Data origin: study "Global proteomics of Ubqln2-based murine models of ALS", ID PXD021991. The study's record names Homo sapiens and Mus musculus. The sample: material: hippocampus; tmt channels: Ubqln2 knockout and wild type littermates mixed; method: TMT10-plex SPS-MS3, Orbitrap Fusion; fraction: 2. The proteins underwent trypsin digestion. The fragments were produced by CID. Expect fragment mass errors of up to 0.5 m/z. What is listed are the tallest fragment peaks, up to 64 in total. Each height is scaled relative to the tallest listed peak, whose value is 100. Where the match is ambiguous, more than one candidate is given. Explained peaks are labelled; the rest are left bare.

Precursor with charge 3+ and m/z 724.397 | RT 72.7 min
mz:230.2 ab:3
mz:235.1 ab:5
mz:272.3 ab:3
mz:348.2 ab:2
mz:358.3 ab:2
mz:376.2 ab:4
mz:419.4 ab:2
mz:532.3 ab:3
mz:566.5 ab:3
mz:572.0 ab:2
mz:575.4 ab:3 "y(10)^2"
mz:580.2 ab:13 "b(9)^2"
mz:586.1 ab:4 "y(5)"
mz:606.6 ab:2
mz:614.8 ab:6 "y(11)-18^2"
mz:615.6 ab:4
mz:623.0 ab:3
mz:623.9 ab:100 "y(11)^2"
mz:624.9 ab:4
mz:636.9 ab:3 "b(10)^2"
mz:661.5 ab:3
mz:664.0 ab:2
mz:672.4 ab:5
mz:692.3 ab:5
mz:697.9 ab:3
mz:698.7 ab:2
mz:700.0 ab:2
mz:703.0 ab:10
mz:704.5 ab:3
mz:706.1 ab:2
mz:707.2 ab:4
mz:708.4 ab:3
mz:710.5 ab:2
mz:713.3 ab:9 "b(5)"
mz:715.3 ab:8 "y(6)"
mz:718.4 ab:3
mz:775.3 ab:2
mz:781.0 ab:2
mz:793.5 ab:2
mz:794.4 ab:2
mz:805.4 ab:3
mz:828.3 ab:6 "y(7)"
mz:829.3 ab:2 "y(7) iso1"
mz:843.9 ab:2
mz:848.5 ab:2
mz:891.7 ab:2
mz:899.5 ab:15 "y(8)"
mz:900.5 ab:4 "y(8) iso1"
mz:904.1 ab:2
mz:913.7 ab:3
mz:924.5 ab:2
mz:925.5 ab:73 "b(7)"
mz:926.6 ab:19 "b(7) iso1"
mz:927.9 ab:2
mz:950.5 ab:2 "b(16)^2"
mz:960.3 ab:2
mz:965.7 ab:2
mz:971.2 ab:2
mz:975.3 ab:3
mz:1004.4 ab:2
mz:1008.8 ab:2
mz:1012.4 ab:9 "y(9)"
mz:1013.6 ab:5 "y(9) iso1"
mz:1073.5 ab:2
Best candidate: (tmt)-QLGGQPDPHLALENTVPR (99%)
Mods: a TMT 6/10/11-plex tag on the N-terminus
Formula: C92[13C]4H156N27[15N]O29
Calculated mass: 2170.1698 Da
Intensity explained: 69%
Cleavages seen: 9 of 17
Measured neutral mass: 2170.169 Da
Residues whose order the peaks leave open: Q1-Q5, P6-D7, N14-V16, P17-R18